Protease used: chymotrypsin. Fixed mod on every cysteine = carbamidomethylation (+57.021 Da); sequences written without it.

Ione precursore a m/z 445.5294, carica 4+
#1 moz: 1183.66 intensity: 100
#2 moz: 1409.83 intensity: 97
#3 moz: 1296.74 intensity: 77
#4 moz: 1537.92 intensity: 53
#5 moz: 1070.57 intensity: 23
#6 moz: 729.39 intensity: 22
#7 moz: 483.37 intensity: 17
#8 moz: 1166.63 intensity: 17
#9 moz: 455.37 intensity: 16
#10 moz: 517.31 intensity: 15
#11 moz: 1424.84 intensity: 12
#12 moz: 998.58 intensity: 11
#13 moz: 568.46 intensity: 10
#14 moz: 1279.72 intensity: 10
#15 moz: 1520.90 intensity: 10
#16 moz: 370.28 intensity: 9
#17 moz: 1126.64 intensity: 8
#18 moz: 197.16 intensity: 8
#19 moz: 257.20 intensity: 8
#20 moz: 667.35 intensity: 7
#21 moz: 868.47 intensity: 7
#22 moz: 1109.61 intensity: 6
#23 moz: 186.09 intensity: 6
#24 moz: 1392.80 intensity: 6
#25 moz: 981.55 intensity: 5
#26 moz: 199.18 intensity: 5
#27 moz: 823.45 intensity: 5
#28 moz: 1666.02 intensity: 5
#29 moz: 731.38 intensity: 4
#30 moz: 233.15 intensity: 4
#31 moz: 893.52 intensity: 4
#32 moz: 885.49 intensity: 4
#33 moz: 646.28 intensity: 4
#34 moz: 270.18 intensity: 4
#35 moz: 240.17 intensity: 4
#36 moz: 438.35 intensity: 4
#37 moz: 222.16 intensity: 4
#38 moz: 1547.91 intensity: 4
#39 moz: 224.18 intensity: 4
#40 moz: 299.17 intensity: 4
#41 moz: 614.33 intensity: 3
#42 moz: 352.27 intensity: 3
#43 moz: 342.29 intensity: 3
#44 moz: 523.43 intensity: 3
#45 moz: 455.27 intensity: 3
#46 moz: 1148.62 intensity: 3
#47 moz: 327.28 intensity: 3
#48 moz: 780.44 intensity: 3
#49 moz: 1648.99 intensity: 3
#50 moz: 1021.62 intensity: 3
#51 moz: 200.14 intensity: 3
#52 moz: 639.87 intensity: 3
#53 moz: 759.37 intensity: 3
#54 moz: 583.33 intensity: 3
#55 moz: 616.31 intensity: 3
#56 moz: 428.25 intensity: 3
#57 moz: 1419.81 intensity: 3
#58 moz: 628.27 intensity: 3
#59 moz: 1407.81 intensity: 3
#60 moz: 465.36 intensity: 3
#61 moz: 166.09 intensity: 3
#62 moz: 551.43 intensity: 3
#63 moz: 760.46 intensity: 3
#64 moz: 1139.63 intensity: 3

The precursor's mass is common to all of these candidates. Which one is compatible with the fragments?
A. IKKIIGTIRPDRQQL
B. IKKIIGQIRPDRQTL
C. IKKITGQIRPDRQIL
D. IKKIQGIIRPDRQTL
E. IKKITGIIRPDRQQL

B, sequence IKKIIGQIRPDRQTL.

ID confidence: firm
Fragment assignments: GQ internal at 186.09, b2-H2O at 224.18, y2 at 233.15, KK internal at 257.20, IGQ internal at 299.17, a3 at 342.29, b3-H2O at 352.27, b3 at 370.28, GQIR internal at 455.27, a4 at 455.37, b4-H2O at 465.36, b4 at 483.37, y4 at 517.31, y10-H2O^2 at 583.33, y5-H2O at 614.33, y11-H2O^2 at 639.87, y6 at 729.39, y13-H2O^2 at 760.46, y7-NH3 at 868.47, y7 at 885.49, y8-NH3 at 981.55, y8 at 998.58, y9-NH3 at 1109.61, y9 at 1126.64, y10-NH3 at 1166.63, y10 at 1183.66, y11-NH3 at 1279.72, y11 at 1296.74, y12-NH3 at 1392.80, y12 at 1409.83, y13-NH3 at 1520.90, y13 at 1537.92, y14-NH3 at 1648.99, y14 at 1666.02